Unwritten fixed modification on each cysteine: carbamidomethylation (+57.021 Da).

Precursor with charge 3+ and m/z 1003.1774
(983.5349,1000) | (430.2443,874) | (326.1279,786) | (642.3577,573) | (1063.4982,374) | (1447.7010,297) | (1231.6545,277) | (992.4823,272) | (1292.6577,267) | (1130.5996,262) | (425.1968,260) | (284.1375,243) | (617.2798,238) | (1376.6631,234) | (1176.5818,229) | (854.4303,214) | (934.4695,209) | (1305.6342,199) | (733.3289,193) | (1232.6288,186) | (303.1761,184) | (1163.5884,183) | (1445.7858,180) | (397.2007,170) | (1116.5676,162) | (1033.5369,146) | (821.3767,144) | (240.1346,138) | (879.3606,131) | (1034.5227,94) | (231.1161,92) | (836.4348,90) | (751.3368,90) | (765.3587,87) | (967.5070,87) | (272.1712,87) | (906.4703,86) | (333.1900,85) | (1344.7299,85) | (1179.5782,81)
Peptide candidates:
#1 MGHVTASVALETLEYLEKEAEYLPWK | 0.90
Precursor error: +1.8 ppm | Bond coverage: 10 of 25 | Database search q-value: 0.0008 | Organism: Dreissena polymorpha | Residues whose order the peaks leave open: M1-H3, T5-A9, E11-L16, K18-E19, A20-Y22, W25-K26
Interpreted peaks:
mz,ion
272.1712,y(4) 2+
326.1279,b(3)
333.1900,y(2)
397.2007,a(4)
425.1968,b(4)
430.2443,y(3)
765.3587,b(8)-H2O
854.4303,b(9)
906.4703,y(7)
967.5070,b(10)
1163.5884,y(9)
1179.5782,b(12)-H2O
1232.6288,y(21)-H2O 2+
1292.6577,y(10)

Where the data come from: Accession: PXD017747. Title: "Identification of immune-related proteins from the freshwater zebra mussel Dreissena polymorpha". In terms of species, the sample is from Dreissena polymorpha. Enzyme used for proteolysis: trypsin. The mass spectrometer used for acquisition was Q Exactive HF.